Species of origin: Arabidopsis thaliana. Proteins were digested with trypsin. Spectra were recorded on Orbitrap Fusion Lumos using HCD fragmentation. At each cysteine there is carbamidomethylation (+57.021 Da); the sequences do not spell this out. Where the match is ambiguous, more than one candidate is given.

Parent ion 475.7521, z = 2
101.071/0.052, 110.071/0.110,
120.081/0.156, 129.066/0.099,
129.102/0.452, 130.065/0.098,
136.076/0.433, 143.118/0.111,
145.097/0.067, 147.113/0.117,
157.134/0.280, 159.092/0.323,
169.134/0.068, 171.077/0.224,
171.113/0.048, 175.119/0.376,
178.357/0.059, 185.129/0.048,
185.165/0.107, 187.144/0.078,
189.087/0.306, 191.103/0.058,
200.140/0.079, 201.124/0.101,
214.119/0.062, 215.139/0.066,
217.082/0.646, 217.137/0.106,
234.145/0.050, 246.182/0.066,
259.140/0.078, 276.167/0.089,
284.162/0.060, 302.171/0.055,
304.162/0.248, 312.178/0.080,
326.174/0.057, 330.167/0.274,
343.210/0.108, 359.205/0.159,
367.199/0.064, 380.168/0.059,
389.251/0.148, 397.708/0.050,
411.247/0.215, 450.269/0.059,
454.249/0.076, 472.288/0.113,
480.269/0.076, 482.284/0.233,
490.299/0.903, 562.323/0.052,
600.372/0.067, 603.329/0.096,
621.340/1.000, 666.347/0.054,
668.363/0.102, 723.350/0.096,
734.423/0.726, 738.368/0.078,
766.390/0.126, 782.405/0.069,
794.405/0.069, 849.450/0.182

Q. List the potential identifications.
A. TDLMTITR
Probability correct: 99%

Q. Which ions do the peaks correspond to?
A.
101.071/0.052 [?], 110.071/0.110 [?],
120.081/0.156 [?], 129.066/0.099 [?],
129.102/0.452 [?], 130.065/0.098 [?],
136.076/0.433 [?], 143.118/0.111 [?],
145.097/0.067 [?], 147.113/0.117 [?],
157.134/0.280 [?], 159.092/0.323 [?],
169.134/0.068 [?], 171.077/0.224 [?],
171.113/0.048 [?], 175.119/0.376 [y1],
178.357/0.059 [?], 185.129/0.048 [?],
185.165/0.107 [?], 187.144/0.078 [int TI-28],
189.087/0.306 [a2], 191.103/0.058 [?],
200.140/0.079 [?], 201.124/0.101 [?],
214.119/0.062 [?], 215.139/0.066 [int TI],
217.082/0.646 [b2], 217.137/0.106 [?],
234.145/0.050 [?], 246.182/0.066 [?],
259.140/0.078 [y2-17], 276.167/0.089 [y2],
284.162/0.060 [?], 302.171/0.055 [a3],
304.162/0.248 [?], 312.178/0.080 [?],
326.174/0.057 [?], 330.167/0.274 [b3],
343.210/0.108 [?], 359.205/0.159 [y6-17(2+)],
367.199/0.064 [?], 380.168/0.059 [?],
389.251/0.148 [y3], 397.708/0.050 [?],
411.247/0.215 [?], 450.269/0.059 [?],
454.249/0.076 [?], 472.288/0.113 [y4-18],
480.269/0.076 [?], 482.284/0.233 [?],
490.299/0.903 [y4], 562.323/0.052 [?],
600.372/0.067 [?], 603.329/0.096 [y5-18],
621.340/1.000 [y5], 666.347/0.054 [?],
668.363/0.102 [?], 723.350/0.096 [?],
734.423/0.726 [y6], 738.368/0.078 [?],
766.390/0.126 [?], 782.405/0.069 [?],
794.405/0.069 [?], 849.450/0.182 [y7]
Further peaks fit a co-eluting peptide: ALKDTLNWAVHR, 3+, precursor 475.27. Ions: 185.129 (b2), 312.178 (y2), 411.247 (y3), 482.284 (y4), 668.363 (y5), 782.405 (y6)